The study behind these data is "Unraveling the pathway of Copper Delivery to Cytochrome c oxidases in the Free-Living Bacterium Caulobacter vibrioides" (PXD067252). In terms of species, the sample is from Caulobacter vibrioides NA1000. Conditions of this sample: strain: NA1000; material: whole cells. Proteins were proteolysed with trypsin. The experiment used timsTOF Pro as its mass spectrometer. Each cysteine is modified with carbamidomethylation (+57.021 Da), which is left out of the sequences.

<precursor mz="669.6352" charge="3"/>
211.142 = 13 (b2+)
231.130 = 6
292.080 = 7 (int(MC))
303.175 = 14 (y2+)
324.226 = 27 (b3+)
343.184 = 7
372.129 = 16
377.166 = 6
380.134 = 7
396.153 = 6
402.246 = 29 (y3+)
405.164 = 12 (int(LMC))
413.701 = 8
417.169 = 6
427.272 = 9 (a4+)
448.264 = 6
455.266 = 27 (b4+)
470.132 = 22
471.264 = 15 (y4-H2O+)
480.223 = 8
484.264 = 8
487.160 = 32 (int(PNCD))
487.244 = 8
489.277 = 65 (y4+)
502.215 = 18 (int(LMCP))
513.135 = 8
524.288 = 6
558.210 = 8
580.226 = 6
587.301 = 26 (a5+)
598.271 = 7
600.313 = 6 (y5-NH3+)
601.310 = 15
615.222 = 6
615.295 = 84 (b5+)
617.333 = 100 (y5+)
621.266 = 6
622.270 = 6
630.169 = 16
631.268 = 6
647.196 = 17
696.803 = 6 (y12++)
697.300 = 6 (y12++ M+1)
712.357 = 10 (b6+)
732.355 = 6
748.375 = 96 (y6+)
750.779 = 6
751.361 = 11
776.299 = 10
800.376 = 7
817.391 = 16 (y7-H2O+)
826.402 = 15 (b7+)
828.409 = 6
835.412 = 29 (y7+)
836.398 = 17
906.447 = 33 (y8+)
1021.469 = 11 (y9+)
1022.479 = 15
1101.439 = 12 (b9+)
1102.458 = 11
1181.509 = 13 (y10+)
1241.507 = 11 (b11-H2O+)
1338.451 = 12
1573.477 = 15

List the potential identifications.
PLLMCPNCDASMQSVQR
Probability correct: 99%

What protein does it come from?
Zn finger TFIIB-family transcription factor (CCNA_02595, A0A0H3CCI4), residues 2 to 18.

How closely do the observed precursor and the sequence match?
Since the calculated m/z is 669.6353, the error works out to -0.2 ppm.

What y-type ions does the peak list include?
y2, y3, y4, y5, y6, y7, y8, y9, y10 and y12.

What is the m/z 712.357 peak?
The peak at m/z 712.357 is b6+: the first 6 residues (PLLMCP), charge 1+.